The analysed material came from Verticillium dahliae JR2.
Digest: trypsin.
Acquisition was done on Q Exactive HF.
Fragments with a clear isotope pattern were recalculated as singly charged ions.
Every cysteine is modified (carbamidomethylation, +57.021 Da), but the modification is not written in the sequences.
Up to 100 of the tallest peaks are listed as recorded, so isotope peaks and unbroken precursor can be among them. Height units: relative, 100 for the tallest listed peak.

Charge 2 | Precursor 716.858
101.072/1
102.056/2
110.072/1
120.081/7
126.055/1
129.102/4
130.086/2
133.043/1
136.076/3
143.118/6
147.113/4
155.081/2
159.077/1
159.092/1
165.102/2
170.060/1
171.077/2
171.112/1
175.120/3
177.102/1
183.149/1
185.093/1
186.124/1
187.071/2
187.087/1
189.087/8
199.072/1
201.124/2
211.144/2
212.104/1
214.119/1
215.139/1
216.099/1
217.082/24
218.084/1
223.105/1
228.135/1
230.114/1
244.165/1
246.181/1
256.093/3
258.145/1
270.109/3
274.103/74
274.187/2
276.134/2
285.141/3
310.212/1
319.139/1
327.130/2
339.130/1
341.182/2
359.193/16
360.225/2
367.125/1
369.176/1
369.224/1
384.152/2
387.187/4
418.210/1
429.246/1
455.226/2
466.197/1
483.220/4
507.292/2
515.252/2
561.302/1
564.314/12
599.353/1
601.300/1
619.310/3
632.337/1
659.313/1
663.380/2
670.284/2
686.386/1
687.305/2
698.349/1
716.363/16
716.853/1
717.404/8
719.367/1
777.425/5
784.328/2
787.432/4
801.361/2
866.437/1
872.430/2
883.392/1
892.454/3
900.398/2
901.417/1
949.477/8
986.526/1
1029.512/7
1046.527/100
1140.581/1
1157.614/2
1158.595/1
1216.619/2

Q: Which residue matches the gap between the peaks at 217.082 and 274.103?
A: Observed 57.021, residue mass 57.021, matched to glycine (G).

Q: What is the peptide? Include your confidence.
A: SEGLPGDNVGFNVK, 99%

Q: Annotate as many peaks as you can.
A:
y1	147.113
y2	246.181
y3	360.225
y4	507.292
y5	564.314
y6	663.380
y7	777.425
y8	892.454
y9	949.477
y10	1046.527
b2	217.082
b3	274.103
b4	387.187
y1-H2O	129.102
y1-NH3	130.086
y10-NH3++	515.252
b2-H2O	199.072
b3-H2O	256.093
b4-H2O	369.176
a2	189.087
a4	359.193
precursor++	716.853
int(GL-CO)	143.118
int(PG)	155.081
int(EG-CO)	159.077
int(GL)	171.112
int(LP-CO)	183.149
int(NV-CO)	186.124
int(EG)	187.071
int(LP)	211.144
int(NV)	214.119
int(PGD)	270.109
int(GFN)	319.139
int(PGDN)	384.152
int(NVGF)	418.210
int(PGDNV)	483.220
immonium E	102.056
immonium F	120.081
b2 isotope	218.084

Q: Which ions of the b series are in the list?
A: b2, b3 and b4.